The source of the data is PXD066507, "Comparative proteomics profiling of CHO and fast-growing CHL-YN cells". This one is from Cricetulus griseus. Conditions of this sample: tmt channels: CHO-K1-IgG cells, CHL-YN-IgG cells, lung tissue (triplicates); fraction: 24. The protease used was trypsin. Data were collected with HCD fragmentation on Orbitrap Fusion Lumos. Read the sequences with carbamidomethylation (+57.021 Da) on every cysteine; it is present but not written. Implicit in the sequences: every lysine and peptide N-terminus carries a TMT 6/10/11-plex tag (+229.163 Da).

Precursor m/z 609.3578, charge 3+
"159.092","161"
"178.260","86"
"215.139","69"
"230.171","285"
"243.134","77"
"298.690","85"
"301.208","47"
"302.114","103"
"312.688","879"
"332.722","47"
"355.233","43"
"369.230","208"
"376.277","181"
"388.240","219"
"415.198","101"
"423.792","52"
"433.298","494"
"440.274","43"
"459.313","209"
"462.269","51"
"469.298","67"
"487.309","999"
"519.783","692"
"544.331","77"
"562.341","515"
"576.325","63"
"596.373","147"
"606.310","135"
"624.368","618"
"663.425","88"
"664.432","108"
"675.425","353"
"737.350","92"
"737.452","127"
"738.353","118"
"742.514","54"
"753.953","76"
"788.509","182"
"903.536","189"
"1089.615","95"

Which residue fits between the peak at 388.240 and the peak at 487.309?
A difference of 99.069 is observed; it matches valine (V), residue mass 99.068.

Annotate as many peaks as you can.
| m/z | ion |
|---|---|
| 159.092 | imm W |
| 215.139 | int LE-CO |
| 230.171 | whole tag |
| 243.134 | int LE |
| 301.208 | b(1) |
| 302.114 | int WD |
| 312.688 | b(4)++ |
| 369.230 | b(5)++ |
| 376.277 | y(1) |
| 388.240 | b(2) |
| 415.198 | int LWD |
| 433.298 | y(2) |
| 459.313 | a(3) |
| 462.269 | b(6)++ |
| 469.298 | b(3)-H2O |
| 487.309 | b(3) |
| 519.783 | b(7)++ |
| 544.331 | y(3)-H2O |
| 562.341 | y(3) |
| 576.325 | b(8)++ |
| 596.373 | a(4) |
| 624.368 | b(4) |
| 675.425 | y(4) |
| 737.452 | b(5) |
| 788.509 | y(5) |
| 903.536 | y(6) |
| 1089.615 | y(7) |

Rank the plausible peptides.
1. ASVHLWDLLEGK, probability 99%

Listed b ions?
b1, b2, b3, b4, b5, b6, b7 and b8.

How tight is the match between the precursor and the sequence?
The mass error is +0.7 ppm, as the calculated m/z is 609.3574.

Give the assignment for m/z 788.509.
Peak m/z 788.509 -> y(5): the last 5 residues (LLEGK), charge 1+.

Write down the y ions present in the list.
y1, y2, y3, y4, y5, y6 and y7.